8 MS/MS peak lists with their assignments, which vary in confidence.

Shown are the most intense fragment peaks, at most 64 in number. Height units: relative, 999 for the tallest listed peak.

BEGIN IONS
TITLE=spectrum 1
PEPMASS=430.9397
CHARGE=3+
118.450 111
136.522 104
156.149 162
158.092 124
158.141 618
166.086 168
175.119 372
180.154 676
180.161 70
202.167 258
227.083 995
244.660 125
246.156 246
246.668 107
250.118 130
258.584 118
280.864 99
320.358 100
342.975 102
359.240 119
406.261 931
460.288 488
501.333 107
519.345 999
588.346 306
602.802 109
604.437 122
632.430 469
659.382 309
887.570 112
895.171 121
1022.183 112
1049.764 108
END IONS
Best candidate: (tmtpro)-TLLAQTLAR 99%
Bond coverage: 8 of 8
Peak identities: y1-NH3 (158.092); y1 (175.119); y2 (246.156); y3 (359.240); b1 (406.261); y4 (460.288); b2-H2O (501.333); b2 (519.345); y5 (588.346); a3 (604.437); b3 (632.430); y6 (659.382)

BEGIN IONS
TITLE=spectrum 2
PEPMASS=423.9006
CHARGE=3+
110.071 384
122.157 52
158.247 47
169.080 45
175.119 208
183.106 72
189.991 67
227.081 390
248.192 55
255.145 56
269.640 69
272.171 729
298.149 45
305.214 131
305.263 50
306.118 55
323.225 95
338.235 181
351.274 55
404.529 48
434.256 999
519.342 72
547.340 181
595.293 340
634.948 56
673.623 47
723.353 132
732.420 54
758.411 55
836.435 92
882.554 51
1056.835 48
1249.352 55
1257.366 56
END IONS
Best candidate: (tmtpro)-EIQGHEPR 85%
Bond coverage: 6 of 7
Peak identities: imm. H (110.071); y1 (175.119); y2-NH3 (255.145); y4^2+ (269.640); y2 (272.171); y5^2+ (298.149); whole tag (305.214); b1 (434.256); a2 (519.342); b2 (547.340); y5 (595.293); y6 (723.353); b4 (732.420); y7 (836.435)

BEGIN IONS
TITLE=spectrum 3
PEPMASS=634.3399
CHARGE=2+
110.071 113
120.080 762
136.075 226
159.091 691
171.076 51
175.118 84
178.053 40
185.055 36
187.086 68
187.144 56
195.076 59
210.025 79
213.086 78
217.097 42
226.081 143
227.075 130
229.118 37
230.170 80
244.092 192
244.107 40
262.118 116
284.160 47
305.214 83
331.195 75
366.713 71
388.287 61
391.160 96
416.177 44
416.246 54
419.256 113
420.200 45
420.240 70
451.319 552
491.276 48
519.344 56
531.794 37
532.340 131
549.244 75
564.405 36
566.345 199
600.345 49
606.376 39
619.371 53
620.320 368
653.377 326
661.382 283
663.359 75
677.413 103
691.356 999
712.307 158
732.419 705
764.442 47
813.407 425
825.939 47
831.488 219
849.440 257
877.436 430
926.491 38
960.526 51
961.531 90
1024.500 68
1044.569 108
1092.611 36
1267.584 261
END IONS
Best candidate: (tmtpro)-DDVEVVMR isolated at M+1 55%
Peak identities: y6^2+ (366.713); y6 (732.419); b6 (961.531)

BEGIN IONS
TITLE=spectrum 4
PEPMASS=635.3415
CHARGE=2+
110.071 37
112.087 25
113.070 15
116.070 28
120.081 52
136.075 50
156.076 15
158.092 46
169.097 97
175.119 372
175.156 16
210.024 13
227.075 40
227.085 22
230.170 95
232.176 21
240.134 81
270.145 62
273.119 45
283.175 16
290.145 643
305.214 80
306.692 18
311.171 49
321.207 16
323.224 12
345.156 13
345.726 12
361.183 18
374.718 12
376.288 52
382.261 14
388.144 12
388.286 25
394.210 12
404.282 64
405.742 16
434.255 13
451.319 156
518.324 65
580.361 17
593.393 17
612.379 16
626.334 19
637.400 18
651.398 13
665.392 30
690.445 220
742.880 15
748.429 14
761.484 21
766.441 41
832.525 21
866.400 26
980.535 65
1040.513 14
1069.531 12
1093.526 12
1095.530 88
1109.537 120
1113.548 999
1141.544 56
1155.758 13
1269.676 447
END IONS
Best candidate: (tmtpro)-VNFTVDDR 99%
Bond coverage: 6 of 7
Peak identities: imm. R-NH3 (112.087); imm. F (120.081); y1-NH3 (158.092); y1 (175.119); y2-NH3 (273.119); y2 (290.145); whole tag (305.214); a1 (376.288); y3-NH3 (388.144); b1 (404.282); b2 (518.324); precursor-H2O^2+ (626.334); a3 (637.400); b3 (665.392); b4-H2O (748.429); b4 (766.441); y7 (866.400); b6 (980.535); precursor (1269.676)

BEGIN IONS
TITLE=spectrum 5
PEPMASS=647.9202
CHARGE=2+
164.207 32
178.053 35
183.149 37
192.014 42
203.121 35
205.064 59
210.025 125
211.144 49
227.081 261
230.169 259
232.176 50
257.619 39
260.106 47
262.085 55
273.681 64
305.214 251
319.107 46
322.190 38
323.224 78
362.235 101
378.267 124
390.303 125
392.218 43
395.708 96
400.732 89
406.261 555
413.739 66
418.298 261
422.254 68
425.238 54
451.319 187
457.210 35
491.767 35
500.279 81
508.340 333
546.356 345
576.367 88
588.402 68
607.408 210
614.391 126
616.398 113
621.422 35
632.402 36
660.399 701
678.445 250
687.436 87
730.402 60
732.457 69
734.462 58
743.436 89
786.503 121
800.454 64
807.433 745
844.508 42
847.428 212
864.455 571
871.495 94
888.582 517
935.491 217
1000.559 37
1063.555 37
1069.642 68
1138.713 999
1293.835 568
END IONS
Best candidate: (tmtpro)-TPIAVGK(tmtpro) isolated at M+1 90%
Bond coverage: 5 of 6
Peak identities: whole tag (305.214); a1 (378.267); b1 (406.261); y1 (451.319); y2 (508.340); a3 (588.402); y3 (607.408); b3 (616.398); y4 (678.445); b4 (687.436); b5 (786.503); y6 (888.582); precursor (1293.835)

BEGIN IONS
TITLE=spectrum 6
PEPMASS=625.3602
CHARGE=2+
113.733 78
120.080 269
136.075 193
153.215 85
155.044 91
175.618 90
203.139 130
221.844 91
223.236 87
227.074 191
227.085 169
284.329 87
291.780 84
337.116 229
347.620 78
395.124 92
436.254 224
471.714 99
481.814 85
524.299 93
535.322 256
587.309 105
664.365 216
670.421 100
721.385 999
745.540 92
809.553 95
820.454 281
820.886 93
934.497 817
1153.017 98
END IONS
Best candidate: (tmtpro)-MVEGVNILA 99%
Bond coverage: 7 of 8
Peak identities: y2 (203.139); b1 (436.254); b2 (535.322); b3 (664.365); b4 (721.385); b5 (820.454); b6 (934.497)

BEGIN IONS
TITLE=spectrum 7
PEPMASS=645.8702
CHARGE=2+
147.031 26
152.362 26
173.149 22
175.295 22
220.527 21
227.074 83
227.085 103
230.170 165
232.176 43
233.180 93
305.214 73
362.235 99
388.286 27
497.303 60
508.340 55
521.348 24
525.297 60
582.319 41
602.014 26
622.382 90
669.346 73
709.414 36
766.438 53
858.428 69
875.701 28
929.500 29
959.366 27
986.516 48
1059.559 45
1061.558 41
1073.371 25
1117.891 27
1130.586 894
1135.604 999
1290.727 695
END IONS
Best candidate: (tmtpro)-GYGSGGGK(tmtpro) 85%
Bond coverage: 5 of 7
Peak identities: whole tag (305.214); b1 (362.235); a2 (497.303); y2 (508.340); b2 (525.297); b3 (582.319); y4 (622.382); b4 (669.346); y5 (709.414); y6 (766.438); y7 (929.500); precursor (1290.727)

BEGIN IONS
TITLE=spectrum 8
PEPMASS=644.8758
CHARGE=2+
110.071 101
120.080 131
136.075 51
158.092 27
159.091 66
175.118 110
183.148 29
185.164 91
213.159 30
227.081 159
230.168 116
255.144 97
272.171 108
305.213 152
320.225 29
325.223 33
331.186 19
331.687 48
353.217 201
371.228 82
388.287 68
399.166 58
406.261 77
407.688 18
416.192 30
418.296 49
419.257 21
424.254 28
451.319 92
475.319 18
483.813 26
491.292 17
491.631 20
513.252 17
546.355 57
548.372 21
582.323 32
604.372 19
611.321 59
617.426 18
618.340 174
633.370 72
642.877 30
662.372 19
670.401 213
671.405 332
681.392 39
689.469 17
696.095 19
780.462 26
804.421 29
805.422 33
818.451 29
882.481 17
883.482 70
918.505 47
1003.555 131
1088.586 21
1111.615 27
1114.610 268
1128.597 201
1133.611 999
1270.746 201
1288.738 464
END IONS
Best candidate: (tmtpro)-TPDWLVPR isolated at M+1 98%
Bond coverage: 5 of 7
Peak identities: y1-NH3 (158.092); imm. W (159.091); y1 (175.118); y2-NH3 (255.144); y2 (272.171); whole tag (305.213); b1 (406.261); a2 (475.319); b3 (618.340); y5 (670.401); y5 M+1 (671.405); b4 (804.421); b4 M+1 (805.422); y7 (882.481); y7 M+1 (883.482)

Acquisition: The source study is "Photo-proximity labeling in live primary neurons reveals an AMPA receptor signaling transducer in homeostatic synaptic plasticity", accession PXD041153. Sample details: organism: Rattus norvegicus; material: primary neurons. Protease used: trypsin. The instrument in this experiment was Orbitrap Exploris 480. The software merged each recognised isotope cluster into one peak at charge 1.